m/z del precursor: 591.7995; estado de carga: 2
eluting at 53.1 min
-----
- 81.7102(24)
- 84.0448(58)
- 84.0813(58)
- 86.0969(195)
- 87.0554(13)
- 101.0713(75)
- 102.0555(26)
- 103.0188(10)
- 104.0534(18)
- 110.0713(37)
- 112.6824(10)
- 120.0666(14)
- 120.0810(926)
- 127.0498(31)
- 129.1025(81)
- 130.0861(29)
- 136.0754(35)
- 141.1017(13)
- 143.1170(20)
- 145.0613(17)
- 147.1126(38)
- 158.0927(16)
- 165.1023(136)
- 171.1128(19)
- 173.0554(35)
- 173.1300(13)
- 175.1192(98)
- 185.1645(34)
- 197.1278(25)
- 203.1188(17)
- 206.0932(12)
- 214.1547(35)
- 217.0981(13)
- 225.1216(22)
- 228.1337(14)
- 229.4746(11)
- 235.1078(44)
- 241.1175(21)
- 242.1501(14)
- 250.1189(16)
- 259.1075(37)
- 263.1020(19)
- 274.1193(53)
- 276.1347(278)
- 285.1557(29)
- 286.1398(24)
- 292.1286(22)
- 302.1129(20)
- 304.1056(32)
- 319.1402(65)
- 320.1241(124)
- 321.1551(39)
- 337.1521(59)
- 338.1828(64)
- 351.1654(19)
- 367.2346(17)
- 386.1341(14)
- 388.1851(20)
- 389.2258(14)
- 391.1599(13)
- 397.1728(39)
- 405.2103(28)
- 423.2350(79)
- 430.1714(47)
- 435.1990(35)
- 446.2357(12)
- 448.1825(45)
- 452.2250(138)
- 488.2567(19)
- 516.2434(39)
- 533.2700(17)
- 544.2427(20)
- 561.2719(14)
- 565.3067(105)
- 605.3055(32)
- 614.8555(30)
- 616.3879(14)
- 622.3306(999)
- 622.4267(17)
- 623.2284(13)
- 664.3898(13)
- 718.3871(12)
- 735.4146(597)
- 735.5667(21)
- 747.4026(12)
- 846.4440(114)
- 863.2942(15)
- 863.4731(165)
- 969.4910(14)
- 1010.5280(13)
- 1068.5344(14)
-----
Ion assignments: 175.1192 (y1 +R); 338.1828 (y2 +Y); 452.2250 (y3 +N); 565.3067 (y4 +L); 622.3306 (y5 +G); 735.4146 (y6 +L); 863.4731 (y7 +Q); 173.0554 (b2 +GD); 320.1241 (b3 +F); 448.1825 (b4 +Q); 561.2719 (b5 +L); 158.0927 (y1-NH3); 321.1551 (y2-NH3); 435.1990 (y3-NH3); 605.3055 (y5-NH3); 718.3871 (y6-NH3); 846.4440 (y7-NH3); 302.1129 (b3-H2O); 430.1714 (b4-H2O); 544.2427 (b5-NH3); 145.0613 (a2); 292.1286 (a3); 533.2700 (a5); 143.1170 (int. LG-CO); 171.1128 (int. LG); 214.1547 (int. QL-CO); 228.1337 (int. LN); 235.1078 (int. DF-CO); 242.1501 (int. QL); 263.1020 (int. DF); 276.1347 (int. FQ); 285.1557 (int. GLN); 391.1599 (int. DFQ); 84.0448 (imm Q-NH3); 86.0969 (imm L/I); 87.0554 (imm N); 101.0713 (imm Q); 120.0810 (imm F); 136.0754 (imm Y)
Best match: GDFQLGLNYR - 99%
Formula: C53H79N15O16 | Intensity explained: 76% | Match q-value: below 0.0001 | Neutral mass: 1181.584 Da | Order not shown by the fragments: G1-D2

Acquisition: This sample is of Maribacter sp. MAR_2009_72 origin. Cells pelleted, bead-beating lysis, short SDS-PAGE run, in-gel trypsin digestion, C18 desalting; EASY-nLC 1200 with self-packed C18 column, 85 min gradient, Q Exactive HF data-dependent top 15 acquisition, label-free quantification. Sample details: strain: MAR_2009_72 (DSM 29384); material: cells; medium: HaHa_100V with 0.3 g/L casamino acids; treatment: galactose; dose: 2 g/L; time: harvest at OD600 0.25. For digestion, trypsin was used. Spectra from Q Exactive HF, fragmentation method HCD.